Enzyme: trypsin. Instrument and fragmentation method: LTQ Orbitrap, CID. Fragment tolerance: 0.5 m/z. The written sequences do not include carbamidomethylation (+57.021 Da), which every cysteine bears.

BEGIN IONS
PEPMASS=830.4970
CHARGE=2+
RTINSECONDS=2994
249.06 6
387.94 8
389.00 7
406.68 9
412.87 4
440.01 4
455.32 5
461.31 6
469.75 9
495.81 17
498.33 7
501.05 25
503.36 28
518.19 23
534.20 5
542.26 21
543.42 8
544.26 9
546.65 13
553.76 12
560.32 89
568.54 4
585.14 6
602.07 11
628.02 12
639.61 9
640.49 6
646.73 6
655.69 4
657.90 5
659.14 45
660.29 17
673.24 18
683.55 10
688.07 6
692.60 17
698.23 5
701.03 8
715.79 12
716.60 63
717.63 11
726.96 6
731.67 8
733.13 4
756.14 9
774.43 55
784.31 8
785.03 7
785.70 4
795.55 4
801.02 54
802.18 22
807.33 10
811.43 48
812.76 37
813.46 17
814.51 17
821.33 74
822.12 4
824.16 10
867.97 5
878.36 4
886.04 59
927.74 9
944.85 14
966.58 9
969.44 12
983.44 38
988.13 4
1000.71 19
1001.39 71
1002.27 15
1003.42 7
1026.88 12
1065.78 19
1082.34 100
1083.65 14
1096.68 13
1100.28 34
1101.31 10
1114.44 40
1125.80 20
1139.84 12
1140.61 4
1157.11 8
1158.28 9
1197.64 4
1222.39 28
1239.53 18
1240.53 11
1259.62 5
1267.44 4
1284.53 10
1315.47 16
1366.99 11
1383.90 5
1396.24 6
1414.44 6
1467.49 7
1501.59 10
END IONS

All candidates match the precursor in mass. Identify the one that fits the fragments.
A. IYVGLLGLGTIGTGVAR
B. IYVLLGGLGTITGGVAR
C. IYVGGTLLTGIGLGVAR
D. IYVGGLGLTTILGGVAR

Answer: A
Ion matches (b and y): 19 for A, 17 for B, 6 for C and 9 for D.

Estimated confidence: almost certain, 99%
Ions assigned:
m/z 503.36: y5
m/z 560.32: y6
m/z 673.24: y7
m/z 774.43: y8
m/z 1001.39: y11
m/z 501.05: y11^2
m/z 1114.44: y12
m/z 1284.53: y14
m/z 692.60: y15^2
m/z 659.14: b6
m/z 1100.28: b11
m/z 1315.47: b14
m/z 1267.44: y14-17
m/z 698.23: b7-18
m/z 811.43: b8-18
m/z 969.44: b10-18
m/z 249.06: a2
m/z 518.19: a5
m/z 821.33: parent-18^2
m/z 660.29: b6+i
m/z 1002.27: y11+i
m/z 1101.31: b11+i